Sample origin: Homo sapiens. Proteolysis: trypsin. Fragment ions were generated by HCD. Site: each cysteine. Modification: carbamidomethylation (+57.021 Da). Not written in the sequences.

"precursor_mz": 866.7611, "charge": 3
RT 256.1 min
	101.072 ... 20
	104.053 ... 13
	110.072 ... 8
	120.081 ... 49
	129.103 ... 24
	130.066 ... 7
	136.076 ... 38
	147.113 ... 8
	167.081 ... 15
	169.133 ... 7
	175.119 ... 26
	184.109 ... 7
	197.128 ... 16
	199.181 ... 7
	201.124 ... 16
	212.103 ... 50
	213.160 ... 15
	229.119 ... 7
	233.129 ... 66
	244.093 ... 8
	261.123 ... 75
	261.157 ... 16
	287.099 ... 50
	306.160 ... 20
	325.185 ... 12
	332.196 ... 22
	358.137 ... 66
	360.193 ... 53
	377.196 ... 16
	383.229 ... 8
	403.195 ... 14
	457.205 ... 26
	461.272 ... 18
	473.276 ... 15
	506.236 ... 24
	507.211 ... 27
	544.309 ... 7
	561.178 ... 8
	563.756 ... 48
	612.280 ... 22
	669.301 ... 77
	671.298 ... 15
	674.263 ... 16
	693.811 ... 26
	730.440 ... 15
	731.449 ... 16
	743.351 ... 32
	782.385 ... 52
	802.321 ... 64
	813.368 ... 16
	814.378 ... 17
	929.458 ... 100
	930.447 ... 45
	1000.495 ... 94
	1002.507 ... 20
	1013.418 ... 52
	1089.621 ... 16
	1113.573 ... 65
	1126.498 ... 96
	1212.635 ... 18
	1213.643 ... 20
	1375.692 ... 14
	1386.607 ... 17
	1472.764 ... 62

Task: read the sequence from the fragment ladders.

A neutral mass of 2597.261 Da follows from the precursor at m/z 866.7611 with charge 3+.

y ladder as read from the C-terminus, with water plus a proton (19.018) as the base:
y1 175.119: +156.101 = R
y2 306.160: +131.041 = M
y3 377.196: +71.036 = A
y4 506.236: +129.040 = E
y5 669.301: +163.065 = Y
y6 782.385: +113.084 = L/I
y7 929.458: +147.073 = F
y8 1000.495: +71.037 = A
y9 1113.573: +113.078 = L/I
y10 1212.635: +99.062 = V
y11 1375.692: +163.057 = Y
y12 1472.764: +97.072 = P
What is left from the last y ion to MH+: 1125.50 = an unread stretch

The b series goes from the N-terminus, and its starting value is a proton (1.007):
b? 674.263: +673.256 = an unread stretch
b? 802.321: +128.058 = Q
b? 1013.418: +211.097 = a gap (could be N + P, in either order)
b? 1126.498: +113.080 = L/I
b? 1386.607: +260.109 = a gap (could be L/I + M(+15.99), or P + Y, in either order)

So far the sequence reads [673.256 Da]Q[211.097 Da]LPYVLAFLYEAMR, with masses in place of the unread parts. Mass does not tell L from I, so L stands for either.

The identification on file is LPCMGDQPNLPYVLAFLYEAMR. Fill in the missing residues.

The gap of 673.256 is LPC[Carbamidomethyl]MGD, calculated 673.256.
The gap of 211.097 is PN, calculated 211.096.
The peptide's calculated mass is 2597.248 Da.

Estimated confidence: 98%
Peak annotations: {"175.119": "y1 +R", "306.160": "y2 +M", "377.196": "y3 +A", "506.236": "y4 +E", "669.301": "y5 +Y", "782.385": "y6 +L", "929.458": "y7 +F", "1000.495": "y8 +A", "1113.573": "y9 +L", "1212.635": "y10 +V", "1375.692": "y11 +Y", "1472.764": "y12 +P", "674.263": "b6", "802.321": "b7 +Q", "1013.418": "b9 +PN", "1126.498": "b10 +L", "1386.607": "b12 +PY", "184.109": "internal-PN-CO", "212.103": "internal-PN", "213.160": "internal-VL", "233.129": "internal-PY-CO", "244.093": "internal-DQ", "261.123": "internal-PY", "261.157": "internal-FL", "325.185": "internal-PNL", "332.196": "internal-LAF", "360.193": "internal-PYV", "473.276": "internal-LPYV", "544.309": "internal-PYVLA", "561.178": "internal-PCMGD", "101.072": "Q immonium", "104.053": "M immonium", "120.081": "F immonium", "136.076": "Y immonium", "1213.643": "y10 M+1"}